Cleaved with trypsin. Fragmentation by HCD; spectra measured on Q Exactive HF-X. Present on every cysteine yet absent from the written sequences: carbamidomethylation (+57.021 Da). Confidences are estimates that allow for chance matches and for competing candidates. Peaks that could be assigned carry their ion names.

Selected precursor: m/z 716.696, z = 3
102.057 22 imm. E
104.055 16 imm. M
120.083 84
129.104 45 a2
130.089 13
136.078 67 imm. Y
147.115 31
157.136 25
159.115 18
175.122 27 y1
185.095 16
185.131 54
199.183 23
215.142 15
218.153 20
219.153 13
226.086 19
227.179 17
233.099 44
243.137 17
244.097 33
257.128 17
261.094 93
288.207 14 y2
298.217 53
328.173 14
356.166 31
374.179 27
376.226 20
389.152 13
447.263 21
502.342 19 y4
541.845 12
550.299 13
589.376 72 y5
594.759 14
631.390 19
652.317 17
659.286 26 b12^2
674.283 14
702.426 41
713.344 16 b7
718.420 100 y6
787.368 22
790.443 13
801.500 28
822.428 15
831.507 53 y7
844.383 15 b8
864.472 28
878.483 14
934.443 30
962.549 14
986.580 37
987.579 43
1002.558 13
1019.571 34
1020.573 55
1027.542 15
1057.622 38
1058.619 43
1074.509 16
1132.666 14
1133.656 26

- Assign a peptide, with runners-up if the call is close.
  1. VGYAHGQMTENELESTILR (0.99)
Likely co-fragmented peptide: EMIAGQVAALATQK [z=2] - y1 147.115, b2 261.094, b3 374.179, y3 376.226, y4 447.263, y6 631.390, y7 702.426, y8 801.500, y10 986.580, y11 1057.622